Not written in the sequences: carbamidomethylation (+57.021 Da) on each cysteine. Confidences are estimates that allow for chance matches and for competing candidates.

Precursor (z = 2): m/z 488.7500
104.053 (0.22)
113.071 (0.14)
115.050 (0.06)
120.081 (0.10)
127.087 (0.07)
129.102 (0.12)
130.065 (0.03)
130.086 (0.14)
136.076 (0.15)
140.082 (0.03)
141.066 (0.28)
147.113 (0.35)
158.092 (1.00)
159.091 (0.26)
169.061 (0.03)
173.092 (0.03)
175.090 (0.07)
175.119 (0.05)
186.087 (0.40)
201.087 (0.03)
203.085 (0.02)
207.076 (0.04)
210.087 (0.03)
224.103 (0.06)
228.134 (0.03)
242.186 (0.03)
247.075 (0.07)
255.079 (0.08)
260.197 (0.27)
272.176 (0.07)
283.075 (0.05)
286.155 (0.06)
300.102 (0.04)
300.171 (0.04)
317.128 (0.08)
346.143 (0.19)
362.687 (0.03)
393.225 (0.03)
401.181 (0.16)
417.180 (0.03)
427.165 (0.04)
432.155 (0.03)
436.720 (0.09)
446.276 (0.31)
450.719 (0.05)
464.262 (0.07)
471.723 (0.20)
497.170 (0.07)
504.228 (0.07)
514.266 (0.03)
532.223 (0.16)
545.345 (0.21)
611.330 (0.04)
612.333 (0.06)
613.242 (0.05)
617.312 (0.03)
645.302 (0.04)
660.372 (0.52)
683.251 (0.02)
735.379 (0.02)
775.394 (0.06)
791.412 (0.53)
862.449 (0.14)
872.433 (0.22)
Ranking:
  NAMDVWIK (prob. 99%)
Mods: none; Calculated mass: 975.4848 Da; Cleavages seen: 7 of 7; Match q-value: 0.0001; Protein: Phosphate-binding protein (pstS, A0ABY3H6U9); Organism: Streptomyces albidoflavus; Stretches of unproven order: none
Peak identities:
- a2, 158.092
- y6, 791.412
- y5, 660.372
- b2, 186.087
- y1, 147.113
- y3, 446.276
- y2, 260.197
- imm. W, 159.091
- imm. M, 104.053
- y4, 545.345
- MDV internal, 346.143
- DVW internal, 401.181
- MDVW internal, 532.223
- y7, 862.449
- y1-NH3, 130.086
- y1-H2O, 129.102
- b3, 317.128
- WI-CO internal, 272.176
- AM-CO internal, 175.090
- MD internal, 247.075
- VW internal, 286.155
- WI internal, 300.171
- b3-NH3, 300.102
- b2-NH3, 169.061
- b4, 432.155
- DVWI internal, 514.266
- AMDV internal, 417.180
- y2-H2O, 242.186
- AM internal, 203.085

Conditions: The proteins underwent trypsin digestion. Acquired on Orbitrap Exploris 480 with HCD.